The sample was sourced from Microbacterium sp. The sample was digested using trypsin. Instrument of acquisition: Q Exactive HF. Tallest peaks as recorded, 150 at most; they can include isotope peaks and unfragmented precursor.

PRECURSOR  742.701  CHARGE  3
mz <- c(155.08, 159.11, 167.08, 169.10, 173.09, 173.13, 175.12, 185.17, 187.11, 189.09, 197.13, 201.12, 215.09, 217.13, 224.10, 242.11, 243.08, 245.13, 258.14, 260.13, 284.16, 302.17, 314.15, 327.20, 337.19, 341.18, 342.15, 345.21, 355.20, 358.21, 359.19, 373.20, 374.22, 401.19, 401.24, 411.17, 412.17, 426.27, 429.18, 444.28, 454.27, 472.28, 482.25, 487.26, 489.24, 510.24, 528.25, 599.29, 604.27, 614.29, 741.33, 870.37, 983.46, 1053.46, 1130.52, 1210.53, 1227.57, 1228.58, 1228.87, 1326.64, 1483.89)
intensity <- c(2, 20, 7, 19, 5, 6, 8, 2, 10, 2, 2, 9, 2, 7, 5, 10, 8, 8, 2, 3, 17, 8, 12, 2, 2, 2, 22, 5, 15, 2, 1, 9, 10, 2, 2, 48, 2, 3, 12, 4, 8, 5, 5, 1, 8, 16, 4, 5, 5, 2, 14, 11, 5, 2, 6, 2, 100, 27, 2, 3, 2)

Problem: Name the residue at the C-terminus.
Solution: R, that is, arginine.

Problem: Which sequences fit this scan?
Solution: (pyro)-QMVSVATSLVPFLEHDDAQR, probability 99%

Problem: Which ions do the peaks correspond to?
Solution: AT-H2O internal = 155.08, VS-CO internal = 159.11, VS-H2O internal = 169.10, AT internal = 173.09, SL-CO internal = 173.13, y1 = 175.12, VS internal = 187.11, TS internal = 189.09, VP internal = 197.13, SL internal = 201.12, a2 = 215.09, ATS-H2O internal = 242.11, b2 = 243.08, y4++ = 245.13, SVA internal = 258.14, ATS internal = 260.13, TSL-H2O internal = 284.16, TSL internal = 302.17, a3 = 314.15, b3 = 342.15, PFL internal = 358.21, SVAT internal = 359.19, y3 = 374.22, a4 = 401.19, TSLV internal = 401.24, b4-H2O = 411.17, b4-H2O isotope = 412.17, b4 = 429.18, PFLE internal = 487.26, y4 = 489.24, b5-H2O = 510.24, b5 = 528.25, b6 = 599.29, y5 = 604.27, y10++ = 614.29, y7 = 870.37, y8 = 983.46, y9 = 1130.52, y10 = 1227.57, y10 isotope = 1228.58, y11 = 1326.64

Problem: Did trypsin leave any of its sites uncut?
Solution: None were missed.

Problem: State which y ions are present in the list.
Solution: y1, y3, y4, y5, y7, y8, y9, y10 and y11.